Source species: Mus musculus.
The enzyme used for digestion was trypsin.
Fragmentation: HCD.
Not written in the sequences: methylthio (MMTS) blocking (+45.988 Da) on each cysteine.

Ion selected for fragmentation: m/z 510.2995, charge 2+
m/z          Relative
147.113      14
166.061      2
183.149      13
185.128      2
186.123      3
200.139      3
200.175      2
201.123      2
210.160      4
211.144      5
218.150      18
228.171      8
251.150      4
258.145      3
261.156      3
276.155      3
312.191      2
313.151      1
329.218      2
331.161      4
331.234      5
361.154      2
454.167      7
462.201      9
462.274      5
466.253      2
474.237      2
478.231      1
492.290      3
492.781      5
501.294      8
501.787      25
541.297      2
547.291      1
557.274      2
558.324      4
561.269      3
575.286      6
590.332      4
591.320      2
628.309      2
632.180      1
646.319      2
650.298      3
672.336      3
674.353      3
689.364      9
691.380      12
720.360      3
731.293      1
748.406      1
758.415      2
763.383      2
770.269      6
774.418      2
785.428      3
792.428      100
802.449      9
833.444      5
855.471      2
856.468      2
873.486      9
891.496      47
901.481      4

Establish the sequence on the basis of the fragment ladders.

At charge 2+, a precursor m/z of 510.2995 gives a neutral mass of 1018.584 Da.

The y ladder begins at 19.018 (water plus a proton) and is read from the C-terminus:
y1 147.113: +128.095 = K
y2 218.150: +71.037 = A
y3 331.234: +113.084 = L/I
y4 462.274: +131.040 = M
y5 590.332: +128.058 = Q
y6 691.380: +101.048 = T
y7 792.428: +101.048 = T
y8 891.496: +99.068 = V
Going from the last y ion to the whole peptide (MH+): 128.10 = K

The b series is read from the N-terminus and starts from a proton (1.007):
b2 228.171: +227.164 = possibly K + V
b3 329.218: +101.047 = T
b5 558.324: +229.106 = possibly Q + T
b6 689.364: +131.040 = M
b7 802.449: +113.085 = L/I
b8 873.486: +71.037 = A
Delta mass, final b ion to full peptide (MH+ minus water): 128.10 = K

We match the spectrum to KVTTQMIAK, calculated mass 1018.585 Da. The steps do not tell L from I, so the letters chosen there are not shown by the ladders.

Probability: 0.99
Peaks accounted for: y1+ at 147.113 | int(IA) at 185.128 | y2-H2O+ at 200.139 | a2+ at 200.175 | y2-NH3+ at 201.123 | b2-H2O+ at 210.160 | b2-NH3+ at 211.144 | y2+ at 218.150 | b2+ at 228.171 | b3-NH3+ at 312.191 | int(TTQ-H2O) at 313.151 | b3+ at 329.218 | int(TTQ) at 331.161 | y3+ at 331.234 | int(TQM) at 361.154 | int(TTQM) at 462.201 | y4+ at 462.274 | int(TQMI) at 474.237 | parent-H2O++ at 501.294 | parent-NH3++ at 501.787 | b5-NH3+ at 541.297 | b5+ at 558.324 | y5+ at 590.332 | b6-NH3+ at 672.336 | y6-NH3+ at 674.353 | b6+ at 689.364 | y6+ at 691.380 | y7-H2O+ at 774.418 | b7-NH3+ at 785.428 | y7+ at 792.428 | b7+ at 802.449 | b8-H2O+ at 855.471 | b8-H2O+ isotope at 856.468 | b8+ at 873.486 | y8+ at 891.496